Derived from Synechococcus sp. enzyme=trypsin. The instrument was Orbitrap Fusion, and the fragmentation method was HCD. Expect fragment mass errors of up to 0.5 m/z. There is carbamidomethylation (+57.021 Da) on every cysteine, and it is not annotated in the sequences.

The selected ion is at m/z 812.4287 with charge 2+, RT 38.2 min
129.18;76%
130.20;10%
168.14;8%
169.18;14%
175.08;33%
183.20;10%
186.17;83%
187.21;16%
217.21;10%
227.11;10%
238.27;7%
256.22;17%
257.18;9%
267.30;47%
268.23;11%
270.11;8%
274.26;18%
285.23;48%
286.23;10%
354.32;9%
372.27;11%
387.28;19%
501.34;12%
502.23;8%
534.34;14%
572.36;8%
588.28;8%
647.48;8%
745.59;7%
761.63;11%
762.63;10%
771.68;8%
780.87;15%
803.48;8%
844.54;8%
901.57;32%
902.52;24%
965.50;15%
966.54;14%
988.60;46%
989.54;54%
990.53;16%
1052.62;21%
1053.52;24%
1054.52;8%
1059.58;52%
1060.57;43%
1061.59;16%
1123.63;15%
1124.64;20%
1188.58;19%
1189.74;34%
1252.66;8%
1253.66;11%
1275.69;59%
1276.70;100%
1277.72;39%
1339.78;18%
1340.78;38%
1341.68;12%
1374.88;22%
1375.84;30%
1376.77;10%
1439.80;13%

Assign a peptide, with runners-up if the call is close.
GKVSEASGM(+15.99)NLFIVR, 99%

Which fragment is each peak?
{"175.08": "y1", "274.26": "y2", "387.28": "y3", "534.34": "y4", "647.48": "y5", "761.63": "y6", "965.50": "y8", "1052.62": "y9", "1123.63": "y10", "1252.66": "y11", "1339.78": "y12", "186.17": "b2", "285.23": "b3", "372.27": "b4", "501.34": "b5", "572.36": "b6", "256.22": "y2-H2O", "168.14": "b2-H2O", "169.18": "b2-NH3", "267.30": "b3-H2O", "354.32": "b4-H2O", "803.48": "precursor-H2O^2"}

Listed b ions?
b2, b3, b4, b5 and b6.